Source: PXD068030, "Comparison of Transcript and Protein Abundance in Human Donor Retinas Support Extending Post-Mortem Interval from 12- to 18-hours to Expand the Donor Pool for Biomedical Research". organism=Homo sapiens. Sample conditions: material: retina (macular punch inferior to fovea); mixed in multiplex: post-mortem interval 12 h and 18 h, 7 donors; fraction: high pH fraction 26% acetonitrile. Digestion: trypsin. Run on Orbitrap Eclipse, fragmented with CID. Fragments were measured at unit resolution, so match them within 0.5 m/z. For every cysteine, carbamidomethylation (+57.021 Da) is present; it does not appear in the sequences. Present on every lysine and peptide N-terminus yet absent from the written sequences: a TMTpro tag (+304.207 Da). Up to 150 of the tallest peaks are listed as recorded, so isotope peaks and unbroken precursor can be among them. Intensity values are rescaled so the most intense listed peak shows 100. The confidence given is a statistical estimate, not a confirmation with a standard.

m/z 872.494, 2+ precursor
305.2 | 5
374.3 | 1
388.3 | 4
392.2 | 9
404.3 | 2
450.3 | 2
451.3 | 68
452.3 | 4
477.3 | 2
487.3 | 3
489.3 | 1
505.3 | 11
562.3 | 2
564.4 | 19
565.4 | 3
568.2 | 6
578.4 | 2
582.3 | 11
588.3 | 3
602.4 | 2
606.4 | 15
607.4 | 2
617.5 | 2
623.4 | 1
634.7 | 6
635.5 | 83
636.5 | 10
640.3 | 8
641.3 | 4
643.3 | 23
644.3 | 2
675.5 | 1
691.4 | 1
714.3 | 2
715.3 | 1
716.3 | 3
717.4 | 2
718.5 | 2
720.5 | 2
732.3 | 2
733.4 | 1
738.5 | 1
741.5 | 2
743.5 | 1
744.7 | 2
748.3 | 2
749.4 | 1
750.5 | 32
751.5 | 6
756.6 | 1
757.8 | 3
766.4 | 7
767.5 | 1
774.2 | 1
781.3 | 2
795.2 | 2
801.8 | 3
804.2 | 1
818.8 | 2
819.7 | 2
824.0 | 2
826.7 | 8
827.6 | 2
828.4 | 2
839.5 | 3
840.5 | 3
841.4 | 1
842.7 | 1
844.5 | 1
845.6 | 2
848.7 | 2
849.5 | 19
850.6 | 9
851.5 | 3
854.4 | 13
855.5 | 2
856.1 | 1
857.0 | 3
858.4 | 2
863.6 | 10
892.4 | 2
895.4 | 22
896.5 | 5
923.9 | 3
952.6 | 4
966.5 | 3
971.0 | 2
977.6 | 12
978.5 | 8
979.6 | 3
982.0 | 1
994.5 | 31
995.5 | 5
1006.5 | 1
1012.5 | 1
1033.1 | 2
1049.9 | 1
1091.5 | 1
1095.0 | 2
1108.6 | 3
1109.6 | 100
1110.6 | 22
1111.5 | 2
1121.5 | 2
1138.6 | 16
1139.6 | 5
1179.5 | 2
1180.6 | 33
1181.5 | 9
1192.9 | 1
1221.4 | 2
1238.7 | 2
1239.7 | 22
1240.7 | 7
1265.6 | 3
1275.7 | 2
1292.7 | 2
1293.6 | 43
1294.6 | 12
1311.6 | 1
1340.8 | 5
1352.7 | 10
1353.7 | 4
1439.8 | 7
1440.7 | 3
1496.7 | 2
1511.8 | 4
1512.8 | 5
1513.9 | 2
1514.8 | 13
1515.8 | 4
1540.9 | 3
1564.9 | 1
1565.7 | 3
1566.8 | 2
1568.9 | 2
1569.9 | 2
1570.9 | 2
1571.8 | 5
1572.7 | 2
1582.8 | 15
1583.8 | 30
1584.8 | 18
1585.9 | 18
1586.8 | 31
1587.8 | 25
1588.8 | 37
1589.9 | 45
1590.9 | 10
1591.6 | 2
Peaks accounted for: 451.3 [y1+] | 452.3 [y1+ isotope] | 487.3 [b2-H2O+] | 505.3 [b2+] | 750.5 [y4+] | 751.5 [y4+ isotope] | 766.4 [b4+] | 767.5 [b4+ isotope] | 849.5 [y5+] | 850.6 [y5+ isotope] | 863.6 [precursor-H2O++] | 895.4 [b5+] | 896.5 [b5+ isotope] | 966.5 [a6+] | 994.5 [b6+] | 995.5 [b6+ isotope] | 1108.6 [y7-NH3+] | 1239.7 [y8+] | 1240.7 [y8+ isotope] | 1293.6 [b9+] | 1294.6 [b9+ isotope] | 1340.8 [y9+]
Top hit: VTNM[Oxidation]EVALDK (confidence 0.85) or VTNM[Oxidation]EVADLK (confidence 0.10)
The order of two neighbouring residues is in doubt.
PTMs: oxidation on M4 | Molecular formula: C63[13C]14H132N14[15N]4O24S | Theoretical neutral mass: 1742.9734 Da | Intensity explained: 27% | Protein match: Coiled-coil domain-containing protein 158 (CCDC158, Q5M9N0) | Residues: 806-815 | Order not fixed by the main ion series: N3-M4, A7-D9